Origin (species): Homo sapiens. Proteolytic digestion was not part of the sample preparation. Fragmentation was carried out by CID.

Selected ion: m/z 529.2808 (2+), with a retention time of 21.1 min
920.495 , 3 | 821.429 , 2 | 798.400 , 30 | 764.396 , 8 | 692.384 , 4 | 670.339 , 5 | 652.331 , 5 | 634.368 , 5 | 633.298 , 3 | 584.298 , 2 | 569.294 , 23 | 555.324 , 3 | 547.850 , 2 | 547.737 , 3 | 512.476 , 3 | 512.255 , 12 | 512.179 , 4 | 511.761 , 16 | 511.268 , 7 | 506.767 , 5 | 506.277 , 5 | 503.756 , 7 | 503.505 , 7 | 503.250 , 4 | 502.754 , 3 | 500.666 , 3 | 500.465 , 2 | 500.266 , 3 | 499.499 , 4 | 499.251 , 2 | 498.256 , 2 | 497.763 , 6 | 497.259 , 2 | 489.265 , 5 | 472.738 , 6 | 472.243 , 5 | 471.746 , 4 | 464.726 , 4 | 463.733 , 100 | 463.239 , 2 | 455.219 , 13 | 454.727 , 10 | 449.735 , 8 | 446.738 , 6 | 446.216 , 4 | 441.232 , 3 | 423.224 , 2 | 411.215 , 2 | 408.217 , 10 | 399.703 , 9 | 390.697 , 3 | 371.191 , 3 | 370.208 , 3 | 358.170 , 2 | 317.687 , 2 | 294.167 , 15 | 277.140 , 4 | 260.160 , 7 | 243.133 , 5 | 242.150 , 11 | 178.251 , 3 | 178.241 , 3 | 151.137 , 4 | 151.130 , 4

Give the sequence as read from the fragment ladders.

Neutral mass 1056.547 Da (precursor m/z 529.2808, 2+).

y series | from C-terminus | start H2O + H+ (19.018):
y2 260.160: +241.142 = a gap (could be L/I + Q, in either order)
y4 489.265: +229.105 = a gap (could be Q + T, in either order)
y6 764.396: +275.131 = a gap (could be F + Q, or K + M(+15.99), in either order)
y7 920.495: +156.099 = R
Step from the last y ion to MH+: 137.06 = H

Reading the b ions from the N-terminus, with a proton (1.007) as the start:
b2 294.167: +293.160 = a gap (could be H + R, in either order)
b3 441.232: +147.065 = F
b4 569.294: +128.062 = Q
b5 670.339: +101.045 = T
b6 798.400: +128.061 = Q
What remains between the final b ion and the whole peptide (MH+, less water)? 241.14 = a gap (could be L/I + Q, in either order)

What the steps support is HRFQTQ[241.142]; they leave the rest open.

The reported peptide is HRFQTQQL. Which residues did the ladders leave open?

- QL: calculated 241.143, observed 241.142
Peptide mass: 1056.546 Da (calculated).

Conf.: firm
Fragment ions: 242.15 = y2-H2O; 243.13 = y2-NH3; 260.16 = y2; 277.14 = b2-NH3; 294.17 = b2; 358.17 = int. QTQ; 370.21 = y3-H2O; 371.19 = y3-NH3; 390.70 = b6-H2O^2; 399.70 = b6^2; 423.22 = b3-H2O; 441.23 = b3; 454.73 = b7-H2O^2; 455.22 = b7-NH3^2; 463.73 = b7^2; 472.24 = y4-NH3; 489.27 = y4; 569.29 = b4; 652.33 = b5-H2O; 670.34 = b5; 764.40 = y6; 798.40 = b6; 920.50 = y7